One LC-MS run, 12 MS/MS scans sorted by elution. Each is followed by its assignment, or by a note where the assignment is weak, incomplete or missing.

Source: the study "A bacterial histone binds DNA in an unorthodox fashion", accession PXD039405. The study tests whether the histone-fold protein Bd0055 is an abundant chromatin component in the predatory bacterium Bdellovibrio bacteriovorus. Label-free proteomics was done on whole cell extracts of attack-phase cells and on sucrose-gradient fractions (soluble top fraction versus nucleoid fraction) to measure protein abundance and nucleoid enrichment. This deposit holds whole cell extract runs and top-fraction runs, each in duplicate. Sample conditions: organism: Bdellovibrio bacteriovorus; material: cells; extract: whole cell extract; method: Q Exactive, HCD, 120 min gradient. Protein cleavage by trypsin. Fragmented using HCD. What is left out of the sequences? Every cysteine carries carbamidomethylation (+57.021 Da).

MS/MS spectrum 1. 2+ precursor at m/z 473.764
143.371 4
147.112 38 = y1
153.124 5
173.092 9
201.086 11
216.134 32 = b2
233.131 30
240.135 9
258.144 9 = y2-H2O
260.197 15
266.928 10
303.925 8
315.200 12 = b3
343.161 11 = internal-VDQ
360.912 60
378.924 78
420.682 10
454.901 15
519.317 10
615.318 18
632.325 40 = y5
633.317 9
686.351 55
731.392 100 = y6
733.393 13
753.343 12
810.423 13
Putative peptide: SKVDQLEK [0.85]; or another sequence or form [0.15]
PTMs: none
Observed mass: 945.513 Da
Stretches of unproven order: S1-K2, D4-E7

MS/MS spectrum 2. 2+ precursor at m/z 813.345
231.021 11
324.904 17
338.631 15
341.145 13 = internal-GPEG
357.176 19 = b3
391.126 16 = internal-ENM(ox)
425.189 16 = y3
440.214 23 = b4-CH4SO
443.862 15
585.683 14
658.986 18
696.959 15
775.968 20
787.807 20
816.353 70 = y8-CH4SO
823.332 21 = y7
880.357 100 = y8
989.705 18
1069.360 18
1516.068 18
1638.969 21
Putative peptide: LENM(ox)EIGPEGDMM(ox)K [0.50]; or LENM(ox)EIGPEGDM(ox)MK [0.40]
Localization is not certain.
Observed mass: 1624.675 Da

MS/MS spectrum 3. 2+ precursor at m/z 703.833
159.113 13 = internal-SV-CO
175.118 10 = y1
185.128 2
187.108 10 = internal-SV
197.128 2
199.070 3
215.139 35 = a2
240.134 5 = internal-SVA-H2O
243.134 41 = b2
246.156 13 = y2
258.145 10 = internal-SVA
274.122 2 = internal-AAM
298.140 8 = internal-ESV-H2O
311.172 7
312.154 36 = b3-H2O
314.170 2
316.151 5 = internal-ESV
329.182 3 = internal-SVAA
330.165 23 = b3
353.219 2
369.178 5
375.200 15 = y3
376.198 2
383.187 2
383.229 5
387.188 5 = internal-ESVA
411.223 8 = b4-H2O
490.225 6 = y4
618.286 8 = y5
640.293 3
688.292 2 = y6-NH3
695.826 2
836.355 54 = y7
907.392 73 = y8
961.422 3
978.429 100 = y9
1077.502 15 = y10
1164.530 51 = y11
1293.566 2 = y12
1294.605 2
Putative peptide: LESVAAMSQDEAR [0.99]
PTMs: none
Observed mass: 1405.651 Da
Stretches of unproven order: M7-S8

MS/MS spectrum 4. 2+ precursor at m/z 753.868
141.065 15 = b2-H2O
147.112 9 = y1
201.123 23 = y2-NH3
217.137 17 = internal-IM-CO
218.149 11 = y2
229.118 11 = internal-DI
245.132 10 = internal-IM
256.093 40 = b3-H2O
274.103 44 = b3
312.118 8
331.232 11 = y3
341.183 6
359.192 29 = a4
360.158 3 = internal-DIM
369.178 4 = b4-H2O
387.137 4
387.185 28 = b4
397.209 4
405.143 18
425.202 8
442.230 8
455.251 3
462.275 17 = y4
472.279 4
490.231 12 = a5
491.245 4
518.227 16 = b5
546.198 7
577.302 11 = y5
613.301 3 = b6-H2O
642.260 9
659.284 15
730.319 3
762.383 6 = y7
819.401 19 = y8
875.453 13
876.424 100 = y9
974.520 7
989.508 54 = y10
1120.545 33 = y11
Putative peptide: GTDIMLGGNADMLAK [0.99]
PTMs: none
Observed mass: 1505.721 Da
Stretches of unproven order: G1-D3, N9-A10

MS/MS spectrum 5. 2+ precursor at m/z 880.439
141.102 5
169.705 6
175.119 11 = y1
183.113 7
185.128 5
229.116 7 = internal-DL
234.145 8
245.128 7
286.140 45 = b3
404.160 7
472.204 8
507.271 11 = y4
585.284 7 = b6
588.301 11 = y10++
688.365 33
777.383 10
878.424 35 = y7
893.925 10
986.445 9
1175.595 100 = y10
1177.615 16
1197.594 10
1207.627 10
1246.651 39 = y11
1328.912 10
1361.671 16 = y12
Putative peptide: LGDLDAPTVSFHFANR [0.90]
PTMs: none
Observed mass: 1758.863 Da
Stretches of unproven order: L1-D3, P7-V9, S10-H12, F13-N15

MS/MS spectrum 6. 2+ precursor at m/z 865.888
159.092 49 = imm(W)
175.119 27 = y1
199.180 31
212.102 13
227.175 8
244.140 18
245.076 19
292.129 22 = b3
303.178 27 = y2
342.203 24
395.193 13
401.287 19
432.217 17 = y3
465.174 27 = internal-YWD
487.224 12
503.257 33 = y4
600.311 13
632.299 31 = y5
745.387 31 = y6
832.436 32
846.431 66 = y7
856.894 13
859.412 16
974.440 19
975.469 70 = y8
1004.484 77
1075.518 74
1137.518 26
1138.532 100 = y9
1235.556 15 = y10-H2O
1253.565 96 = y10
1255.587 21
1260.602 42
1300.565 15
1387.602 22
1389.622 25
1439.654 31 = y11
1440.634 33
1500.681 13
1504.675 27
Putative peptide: GAYWDYETIEAEQR [0.99]
PTMs: none
Observed mass: 1729.761 Da
Stretches of unproven order: G1-Y3

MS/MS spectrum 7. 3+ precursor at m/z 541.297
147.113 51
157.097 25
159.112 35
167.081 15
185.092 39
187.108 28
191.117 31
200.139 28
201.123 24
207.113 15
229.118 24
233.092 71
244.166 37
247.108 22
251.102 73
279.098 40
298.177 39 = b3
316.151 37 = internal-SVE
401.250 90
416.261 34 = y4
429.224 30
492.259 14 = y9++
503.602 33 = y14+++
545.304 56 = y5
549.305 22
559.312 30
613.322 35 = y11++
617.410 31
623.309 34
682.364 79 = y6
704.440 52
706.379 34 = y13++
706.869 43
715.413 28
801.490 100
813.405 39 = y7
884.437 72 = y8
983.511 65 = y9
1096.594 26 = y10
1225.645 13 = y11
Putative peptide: LPSVEIVAMHEALGR [0.99]
PTMs: none
Observed mass: 1620.869 Da
Stretches of unproven order: A12-R15

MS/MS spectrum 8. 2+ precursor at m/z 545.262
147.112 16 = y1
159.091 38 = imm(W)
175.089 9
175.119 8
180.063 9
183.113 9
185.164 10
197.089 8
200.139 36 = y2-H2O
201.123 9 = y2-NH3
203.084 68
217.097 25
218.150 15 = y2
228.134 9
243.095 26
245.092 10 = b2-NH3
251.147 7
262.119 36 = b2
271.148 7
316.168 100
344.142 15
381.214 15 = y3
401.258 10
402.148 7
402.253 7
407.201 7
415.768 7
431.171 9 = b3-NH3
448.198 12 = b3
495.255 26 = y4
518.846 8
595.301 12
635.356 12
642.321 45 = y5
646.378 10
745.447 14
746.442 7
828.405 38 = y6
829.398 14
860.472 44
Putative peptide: FNWFNYAK [0.99]
PTMs: none
Observed mass: 1088.509 Da
Stretches of unproven order: F1-N2

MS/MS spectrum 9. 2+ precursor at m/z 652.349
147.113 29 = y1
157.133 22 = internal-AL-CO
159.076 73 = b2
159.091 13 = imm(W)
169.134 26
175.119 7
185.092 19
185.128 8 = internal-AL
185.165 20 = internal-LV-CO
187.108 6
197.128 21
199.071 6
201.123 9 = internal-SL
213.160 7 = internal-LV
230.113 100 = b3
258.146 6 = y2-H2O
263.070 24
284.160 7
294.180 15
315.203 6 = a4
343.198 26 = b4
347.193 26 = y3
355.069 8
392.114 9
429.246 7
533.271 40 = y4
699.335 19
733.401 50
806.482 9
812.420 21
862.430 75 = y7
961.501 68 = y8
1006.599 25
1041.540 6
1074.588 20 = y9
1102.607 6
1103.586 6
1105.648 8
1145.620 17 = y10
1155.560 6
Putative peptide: SAALVESLWAEK [0.99]
PTMs: none
Observed mass: 1302.683 Da
Stretches of unproven order: S1-A2, E6-L8, A10-E11
Probably co-isolated: M(ox)DEVIFEEFK [z=2] - 263.070 (b2) | 294.180 (y2) | 392.114 (b3) | 699.335 (y5) | 812.420 (y6) | 1155.560 (y9)

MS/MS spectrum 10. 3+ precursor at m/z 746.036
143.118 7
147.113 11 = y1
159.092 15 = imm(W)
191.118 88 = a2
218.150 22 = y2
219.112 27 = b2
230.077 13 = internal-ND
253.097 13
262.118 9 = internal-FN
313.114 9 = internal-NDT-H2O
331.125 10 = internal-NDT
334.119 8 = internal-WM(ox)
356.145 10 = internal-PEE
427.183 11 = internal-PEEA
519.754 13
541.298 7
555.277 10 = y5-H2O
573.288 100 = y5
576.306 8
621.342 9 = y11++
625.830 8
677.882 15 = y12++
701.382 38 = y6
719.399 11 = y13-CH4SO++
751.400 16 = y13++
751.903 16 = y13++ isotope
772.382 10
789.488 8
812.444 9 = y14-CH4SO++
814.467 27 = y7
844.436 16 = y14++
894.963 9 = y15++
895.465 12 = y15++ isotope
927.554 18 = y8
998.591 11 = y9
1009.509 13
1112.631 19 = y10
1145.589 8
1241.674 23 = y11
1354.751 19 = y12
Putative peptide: AFNDTWM(ox)IENALLKPEEAK [0.99]
PTMs: oxidation on M7
Observed mass: 2235.086 Da
Stretches of unproven order: A1-F2, N3-D4, P15-E17

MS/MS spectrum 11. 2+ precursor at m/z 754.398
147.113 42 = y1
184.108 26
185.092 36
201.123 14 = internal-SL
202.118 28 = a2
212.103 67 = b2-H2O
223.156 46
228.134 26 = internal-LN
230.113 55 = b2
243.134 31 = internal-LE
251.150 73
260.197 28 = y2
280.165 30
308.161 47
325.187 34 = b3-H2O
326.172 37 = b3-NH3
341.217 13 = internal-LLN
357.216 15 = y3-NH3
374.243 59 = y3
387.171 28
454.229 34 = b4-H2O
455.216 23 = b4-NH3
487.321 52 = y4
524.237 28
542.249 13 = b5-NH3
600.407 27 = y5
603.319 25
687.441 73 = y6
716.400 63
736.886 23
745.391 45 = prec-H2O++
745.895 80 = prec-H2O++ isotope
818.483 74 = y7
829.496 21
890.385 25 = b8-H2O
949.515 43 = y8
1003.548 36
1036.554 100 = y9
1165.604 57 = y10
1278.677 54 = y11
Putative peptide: QTLESMMSLLNLK [0.99]
PTMs: none
Observed mass: 1506.781 Da
Stretches of unproven order: Q1-T2

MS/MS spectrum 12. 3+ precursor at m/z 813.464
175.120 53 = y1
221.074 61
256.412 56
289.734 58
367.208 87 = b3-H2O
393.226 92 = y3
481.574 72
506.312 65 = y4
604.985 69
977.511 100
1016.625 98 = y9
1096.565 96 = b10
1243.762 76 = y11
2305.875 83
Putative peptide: DRLPALTEAEVNILNGILLFAR [0.90]
PTMs: none
Observed mass: 2437.370 Da
Stretches of unproven order: D1-E10, N12-I13, L14-L18, F20-A21